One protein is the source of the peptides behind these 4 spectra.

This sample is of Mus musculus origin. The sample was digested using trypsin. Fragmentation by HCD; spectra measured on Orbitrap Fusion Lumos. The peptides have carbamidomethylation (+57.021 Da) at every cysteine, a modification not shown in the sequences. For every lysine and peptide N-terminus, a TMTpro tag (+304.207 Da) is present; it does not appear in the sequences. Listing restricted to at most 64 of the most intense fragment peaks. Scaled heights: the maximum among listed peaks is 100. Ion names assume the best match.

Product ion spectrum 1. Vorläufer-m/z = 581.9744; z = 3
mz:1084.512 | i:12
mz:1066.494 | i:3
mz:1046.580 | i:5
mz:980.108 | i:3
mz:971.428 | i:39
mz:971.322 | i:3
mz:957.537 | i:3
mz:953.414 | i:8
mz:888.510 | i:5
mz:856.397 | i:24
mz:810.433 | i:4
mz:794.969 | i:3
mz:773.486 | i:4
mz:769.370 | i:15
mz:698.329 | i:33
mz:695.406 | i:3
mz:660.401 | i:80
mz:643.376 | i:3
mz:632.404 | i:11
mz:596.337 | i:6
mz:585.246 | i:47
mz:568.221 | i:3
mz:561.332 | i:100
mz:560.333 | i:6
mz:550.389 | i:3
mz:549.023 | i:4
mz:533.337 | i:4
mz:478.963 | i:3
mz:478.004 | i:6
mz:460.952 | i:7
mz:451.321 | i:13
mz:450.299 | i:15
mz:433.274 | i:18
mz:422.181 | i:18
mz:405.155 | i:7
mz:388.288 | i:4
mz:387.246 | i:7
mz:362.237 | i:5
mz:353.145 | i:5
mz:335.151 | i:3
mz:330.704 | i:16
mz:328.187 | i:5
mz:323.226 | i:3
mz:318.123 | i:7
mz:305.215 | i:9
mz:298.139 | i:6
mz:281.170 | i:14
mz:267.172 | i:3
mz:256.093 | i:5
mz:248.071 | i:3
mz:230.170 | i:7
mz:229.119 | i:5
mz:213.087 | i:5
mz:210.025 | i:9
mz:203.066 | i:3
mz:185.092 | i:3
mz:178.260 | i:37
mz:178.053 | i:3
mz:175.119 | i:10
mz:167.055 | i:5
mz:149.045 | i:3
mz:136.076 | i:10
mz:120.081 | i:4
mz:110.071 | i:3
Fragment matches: y1 +R at 175.119 | y2 +C at 335.151 | y3 +S at 422.181 | y4 +Y at 585.246 | y5 +I at 698.329 | y6 +A at 769.370 | y7 +S at 856.397 | y8 +D at 971.428 | y9 +L at 1084.512 | b1 +G at 362.237 | b2 +A at 433.274 | b3 +Q at 561.332 | b4 +V at 660.401 | b5 +L at 773.486 | b6 +D at 888.510 | b8 +SA at 1046.580 | y2-NH3 at 318.123 | y3-NH3 at 405.155 | y4-NH3 at 568.221 | y8-H2O at 953.414 | y9-H2O at 1066.494 | b4-NH3 at 643.376 | b7-H2O at 957.537 | a3 at 533.337 | a4 at 632.404 | int. DS at 203.066 | int. LD at 229.119 | int. SC at 248.071 | int. VLD at 328.187 | Y immonium at 136.076 | whole tag at 305.215
Suggested sequence: GAQVLDSAIYSCR, probability 99%

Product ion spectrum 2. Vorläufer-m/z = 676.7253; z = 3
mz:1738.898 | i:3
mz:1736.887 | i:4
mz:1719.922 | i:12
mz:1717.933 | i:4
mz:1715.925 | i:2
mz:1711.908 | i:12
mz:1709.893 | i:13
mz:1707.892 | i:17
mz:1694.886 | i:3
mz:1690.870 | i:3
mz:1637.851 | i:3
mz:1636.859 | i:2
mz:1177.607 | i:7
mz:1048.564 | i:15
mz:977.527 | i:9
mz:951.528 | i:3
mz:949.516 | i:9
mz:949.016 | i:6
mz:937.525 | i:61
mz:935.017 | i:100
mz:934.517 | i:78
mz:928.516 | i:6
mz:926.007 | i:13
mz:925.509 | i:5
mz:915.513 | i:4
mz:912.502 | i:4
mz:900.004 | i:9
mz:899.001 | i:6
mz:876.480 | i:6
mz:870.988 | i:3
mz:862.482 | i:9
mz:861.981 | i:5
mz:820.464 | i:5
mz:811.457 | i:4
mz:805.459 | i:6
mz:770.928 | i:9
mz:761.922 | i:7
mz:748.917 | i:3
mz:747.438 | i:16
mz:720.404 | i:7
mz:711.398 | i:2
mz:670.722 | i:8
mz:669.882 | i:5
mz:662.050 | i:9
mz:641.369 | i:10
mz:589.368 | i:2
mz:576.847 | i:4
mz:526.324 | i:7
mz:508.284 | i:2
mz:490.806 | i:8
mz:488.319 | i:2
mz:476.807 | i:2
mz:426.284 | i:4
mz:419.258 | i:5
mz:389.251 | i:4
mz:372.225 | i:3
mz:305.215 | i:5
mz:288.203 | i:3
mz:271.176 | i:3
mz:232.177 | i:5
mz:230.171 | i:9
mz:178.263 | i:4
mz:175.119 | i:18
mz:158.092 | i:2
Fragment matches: y1 +R at 175.119 | y2 +L at 288.203 | y3 +T at 389.251 | y4 +V at 488.319 | y5 +T at 589.368 | y7 +GT at 747.438 | y8 +E at 876.480 | y9 +T at 977.527 | y10 +A at 1048.564 | y11 +E at 1177.607 | y12^2 +K at 805.459 | b1 +N at 419.258 | b2^2 +K at 426.284 | b3^2 +E at 490.806 | b4^2 +A at 526.324 | b5^2 +T at 576.847 | b6^2 +E at 641.369 | b7^2 +G at 669.882 | b8^2 +T at 720.404 | b9^2 +T at 770.928 | b10^2 +V at 820.464 | b11^2 +T at 870.988 | y1-NH3 at 158.092 | y2-NH3 at 271.176 | y3-NH3 at 372.225 | b8-H2O^2 at 711.398 | b9-H2O^2 at 761.922 | b10-H2O^2 at 811.457 | b11-H2O^2 at 861.981 | precursor-H2O^3 at 670.722 | whole tag at 305.215 | b11-H2O^2 isotope at 862.482
Suggested sequence: NKEATEGTTVTLR, probability 99%

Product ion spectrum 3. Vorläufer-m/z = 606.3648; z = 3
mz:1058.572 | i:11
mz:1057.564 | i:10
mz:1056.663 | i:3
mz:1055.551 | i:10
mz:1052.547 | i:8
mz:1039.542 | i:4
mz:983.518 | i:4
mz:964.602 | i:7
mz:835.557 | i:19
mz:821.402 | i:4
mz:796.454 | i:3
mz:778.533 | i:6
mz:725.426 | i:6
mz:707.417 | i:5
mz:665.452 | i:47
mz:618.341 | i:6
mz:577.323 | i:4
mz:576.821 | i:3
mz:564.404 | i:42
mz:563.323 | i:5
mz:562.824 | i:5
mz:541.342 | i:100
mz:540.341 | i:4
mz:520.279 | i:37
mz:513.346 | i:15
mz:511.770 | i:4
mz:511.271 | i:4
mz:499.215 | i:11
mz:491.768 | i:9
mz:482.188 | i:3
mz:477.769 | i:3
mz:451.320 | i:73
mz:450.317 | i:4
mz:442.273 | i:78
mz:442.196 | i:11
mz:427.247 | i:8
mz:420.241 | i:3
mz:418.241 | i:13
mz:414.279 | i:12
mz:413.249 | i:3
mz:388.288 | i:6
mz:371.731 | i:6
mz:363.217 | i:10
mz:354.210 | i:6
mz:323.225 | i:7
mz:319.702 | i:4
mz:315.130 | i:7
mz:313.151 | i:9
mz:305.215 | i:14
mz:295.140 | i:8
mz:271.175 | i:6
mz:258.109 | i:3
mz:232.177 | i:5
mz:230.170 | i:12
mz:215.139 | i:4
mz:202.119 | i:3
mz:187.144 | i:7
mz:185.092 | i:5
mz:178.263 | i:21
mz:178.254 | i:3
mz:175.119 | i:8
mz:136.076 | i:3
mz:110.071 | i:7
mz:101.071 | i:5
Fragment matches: y1 +K at 451.320 | y2 +L at 564.404 | y3 +T at 665.452 | y4 +L at 778.533 | y5 +G at 835.557 | y6 +E at 964.602 | b1 +H at 442.273 | b2 +V at 541.342 | b2^2 at 271.175 | b3^2 +P at 319.702 | b4 +S at 725.426 | b4^2 at 363.217 | b5^2 +Q at 427.247 | b6^2 +E at 491.768 | b7 +G at 1039.542 | b7^2 at 520.279 | b8^2 +L at 576.821 | b4-H2O at 707.417 | b4-H2O^2 at 354.210 | b5-H2O^2 at 418.241 | b7-H2O^2 at 511.271 | b7-NH3^2 at 511.770 | b9-H2O^2 at 618.341 | a1 at 414.279 | a2 at 513.346 | int. PS at 185.092 | int. LT-CO at 187.144 | int. LT at 215.139 | int. QE at 258.109 | int. PSQ-H2O at 295.140 | int. PSQ at 313.151 | int. QEG at 315.130 | int. PSQE at 442.196 | int. PSQEG at 499.215 | Q immonium at 101.071 | H immonium at 110.071 | whole tag at 305.215 | b8^2 isotope at 577.323
Suggested sequence: HVPSQEGLTLK, probability 99%

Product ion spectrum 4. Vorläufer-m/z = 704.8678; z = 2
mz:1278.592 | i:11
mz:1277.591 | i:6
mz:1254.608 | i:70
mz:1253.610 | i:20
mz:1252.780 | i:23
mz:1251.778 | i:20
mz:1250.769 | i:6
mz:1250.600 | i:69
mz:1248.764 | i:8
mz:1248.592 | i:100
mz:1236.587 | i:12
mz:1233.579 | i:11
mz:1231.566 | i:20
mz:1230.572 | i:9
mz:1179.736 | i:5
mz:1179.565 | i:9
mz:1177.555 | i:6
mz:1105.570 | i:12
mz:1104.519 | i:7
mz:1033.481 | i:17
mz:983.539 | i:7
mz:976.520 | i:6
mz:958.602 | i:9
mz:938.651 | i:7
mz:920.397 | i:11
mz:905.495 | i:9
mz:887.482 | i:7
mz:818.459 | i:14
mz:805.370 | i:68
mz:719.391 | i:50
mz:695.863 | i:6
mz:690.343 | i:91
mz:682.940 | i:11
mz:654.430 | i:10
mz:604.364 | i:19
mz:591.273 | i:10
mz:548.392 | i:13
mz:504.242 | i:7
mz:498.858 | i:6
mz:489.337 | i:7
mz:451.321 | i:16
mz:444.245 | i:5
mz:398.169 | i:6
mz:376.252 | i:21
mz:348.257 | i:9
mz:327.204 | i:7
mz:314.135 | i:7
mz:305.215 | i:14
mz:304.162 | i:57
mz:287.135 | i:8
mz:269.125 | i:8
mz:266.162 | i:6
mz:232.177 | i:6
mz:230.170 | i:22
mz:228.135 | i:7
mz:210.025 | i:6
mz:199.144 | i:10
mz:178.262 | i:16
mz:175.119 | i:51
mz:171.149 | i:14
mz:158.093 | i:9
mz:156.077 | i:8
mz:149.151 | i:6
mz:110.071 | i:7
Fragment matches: y1 +R at 175.119 | y2 +E at 304.162 | y4 +AE at 504.242 | y5 +S at 591.273 | y6 +V at 690.343 | y7 +D at 805.370 | y8 +D at 920.397 | y9 +L at 1033.481 | b1 +A at 376.252 | b2 +L at 489.337 | b3 +D at 604.364 | b4 +D at 719.391 | b5 +V at 818.459 | b6 +S at 905.495 | b7 +A at 976.520 | b8 +E at 1105.570 | y1-NH3 at 158.093 | y2-NH3 at 287.135 | b6-H2O at 887.482 | a1 at 348.257 | precursor-H2O^2 at 695.863 | whole tag at 305.215
Suggested sequence: ALDDVSAEER, probability 99%

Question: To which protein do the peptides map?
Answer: Obscurin (Obscn, A2AAJ9).